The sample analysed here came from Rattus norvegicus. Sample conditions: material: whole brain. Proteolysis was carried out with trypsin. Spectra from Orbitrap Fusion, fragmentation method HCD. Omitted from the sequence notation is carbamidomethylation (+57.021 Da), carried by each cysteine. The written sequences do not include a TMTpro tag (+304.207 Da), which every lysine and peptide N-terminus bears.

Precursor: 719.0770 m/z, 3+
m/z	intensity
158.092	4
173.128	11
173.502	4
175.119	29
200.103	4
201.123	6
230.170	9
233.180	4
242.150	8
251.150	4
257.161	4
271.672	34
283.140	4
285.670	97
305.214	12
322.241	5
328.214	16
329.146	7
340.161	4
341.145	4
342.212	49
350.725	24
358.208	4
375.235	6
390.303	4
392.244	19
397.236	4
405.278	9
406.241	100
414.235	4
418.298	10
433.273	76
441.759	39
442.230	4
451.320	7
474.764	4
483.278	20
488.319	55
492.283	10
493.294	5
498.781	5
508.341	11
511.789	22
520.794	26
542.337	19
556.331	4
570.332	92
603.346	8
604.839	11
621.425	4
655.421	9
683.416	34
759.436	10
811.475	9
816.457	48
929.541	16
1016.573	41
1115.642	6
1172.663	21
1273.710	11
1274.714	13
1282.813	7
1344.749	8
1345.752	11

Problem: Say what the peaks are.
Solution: [(175.119, "y1"), (375.235, "y3"), (488.319, "y4"), (603.346, "y5"), (759.436, "y7"), (816.457, "y8"), (929.541, "y9"), (1016.573, "y10"), (1115.642, "y11"), (1172.663, "y12"), (1273.710, "y13"), (1344.749, "y14"), (433.273, "b1"), (570.332, "b2"), (285.670, "b2^2+"), (683.416, "b3"), (342.212, "b3^2+"), (811.475, "b4"), (406.241, "b4^2+"), (441.759, "b5^2+"), (492.283, "b6^2+"), (520.794, "b7^2+"), (158.092, "y1-17"), (257.161, "y2-17"), (358.208, "y3-17"), (397.236, "b4-18^2+"), (483.278, "b6-18^2+"), (511.789, "b7-18^2+"), (604.839, "b9-18^2+"), (405.278, "a1"), (542.337, "a2"), (655.421, "a3"), (173.128, "internal SL-28"), (200.103, "internal QA"), (201.123, "internal SL"), (242.150, "internal LQ"), (251.150, "internal HL"), (329.146, "internal GGVD"), (414.235, "internal LQAT"), (305.214, "tag ion"), (1274.714, "y13 13C"), (1345.752, "y14 13C")]

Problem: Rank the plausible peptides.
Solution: QHLQATGVSLGGVDLTVR, probability 99%

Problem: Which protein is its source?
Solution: Cullin-3 (Cul3, B5DF89), residues 489 to 506.

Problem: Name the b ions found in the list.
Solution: b1, b2, b3, b4, b5, b6 and b7.

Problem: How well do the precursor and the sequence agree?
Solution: Theoretical m/z = 719.0767, thus error = +0.5 ppm.

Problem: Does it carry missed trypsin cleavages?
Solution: There are none.